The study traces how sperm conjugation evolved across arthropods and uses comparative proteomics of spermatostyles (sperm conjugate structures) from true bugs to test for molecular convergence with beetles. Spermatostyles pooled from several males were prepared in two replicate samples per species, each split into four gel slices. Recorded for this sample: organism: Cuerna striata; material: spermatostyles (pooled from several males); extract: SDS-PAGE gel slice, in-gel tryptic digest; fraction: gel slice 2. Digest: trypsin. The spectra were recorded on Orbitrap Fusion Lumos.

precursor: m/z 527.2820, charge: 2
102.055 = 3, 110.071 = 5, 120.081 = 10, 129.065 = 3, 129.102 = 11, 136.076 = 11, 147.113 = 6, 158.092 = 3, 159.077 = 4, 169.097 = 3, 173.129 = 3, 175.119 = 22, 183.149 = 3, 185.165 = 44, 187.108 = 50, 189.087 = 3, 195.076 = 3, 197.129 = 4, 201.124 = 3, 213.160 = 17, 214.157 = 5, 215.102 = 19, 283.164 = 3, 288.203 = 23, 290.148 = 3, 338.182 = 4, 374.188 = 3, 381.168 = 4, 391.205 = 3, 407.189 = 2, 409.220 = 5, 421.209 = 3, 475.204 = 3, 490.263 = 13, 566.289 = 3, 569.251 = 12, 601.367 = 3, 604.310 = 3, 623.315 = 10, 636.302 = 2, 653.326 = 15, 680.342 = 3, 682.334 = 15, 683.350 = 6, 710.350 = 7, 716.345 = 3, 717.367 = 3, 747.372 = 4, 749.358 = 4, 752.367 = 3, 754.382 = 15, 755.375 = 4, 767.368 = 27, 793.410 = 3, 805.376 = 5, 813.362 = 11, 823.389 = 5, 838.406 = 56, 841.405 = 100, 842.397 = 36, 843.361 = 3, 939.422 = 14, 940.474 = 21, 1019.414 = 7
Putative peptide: IVSTYSLDR, probability 0.99
PTMs: none
Precursor error: -0.7 ppm
Matched intensity: 37%
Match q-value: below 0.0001
Order not shown by the fragments: S3-T4, S6-L7
Annotation:
102.055 = 3 unassigned, 110.071 = 5 unassigned, 120.081 = 10 unassigned, 129.065 = 3 unassigned, 129.102 = 11 unassigned, 136.076 = 11 immonium Y, 147.113 = 6 unassigned, 158.092 = 3 y1-NH3, 159.077 = 4 unassigned, 169.097 = 3 unassigned, 173.129 = 3 unassigned, 175.119 = 22 y1, 183.149 = 3 unassigned, 185.165 = 44 a2, 187.108 = 50 unassigned, 189.087 = 3 unassigned, 195.076 = 3 unassigned, 197.129 = 4 unassigned, 201.124 = 3 unassigned, 213.160 = 17 b2, 214.157 = 5 unassigned, 215.102 = 19 unassigned, 283.164 = 3 unassigned, 288.203 = 23 unassigned, 290.148 = 3 y2, 338.182 = 4 unassigned, 374.188 = 3 unassigned, 381.168 = 4 unassigned, 391.205 = 3 unassigned, 407.189 = 2 unassigned, 409.220 = 5 unassigned, 421.209 = 3 y7^2, 475.204 = 3 unassigned, 490.263 = 13 y4, 566.289 = 3 unassigned, 569.251 = 12 unassigned, 601.367 = 3 unassigned, 604.310 = 3 unassigned, 623.315 = 10 unassigned, 636.302 = 2 y5-NH3, 653.326 = 15 y5, 680.342 = 3 unassigned, 682.334 = 15 unassigned, 683.350 = 6 unassigned, 710.350 = 7 unassigned, 716.345 = 3 unassigned, 717.367 = 3 unassigned, 747.372 = 4 unassigned, 749.358 = 4 unassigned, 752.367 = 3 unassigned, 754.382 = 15 unassigned, 755.375 = 4 unassigned, 767.368 = 27 unassigned, 793.410 = 3 unassigned, 805.376 = 5 unassigned, 813.362 = 11 unassigned, 823.389 = 5 y7-H2O, 838.406 = 56 unassigned, 841.405 = 100 y7, 842.397 = 36 unassigned, 843.361 = 3 unassigned, 939.422 = 14 unassigned, 940.474 = 21 y8, 1019.414 = 7 unassigned
Probably mixed in: DVAGSGYDLR/2 at m/z 526.75, with b2 215.102, y2 288.203, y5 623.315, y6 710.350, y7 767.368, y8 838.406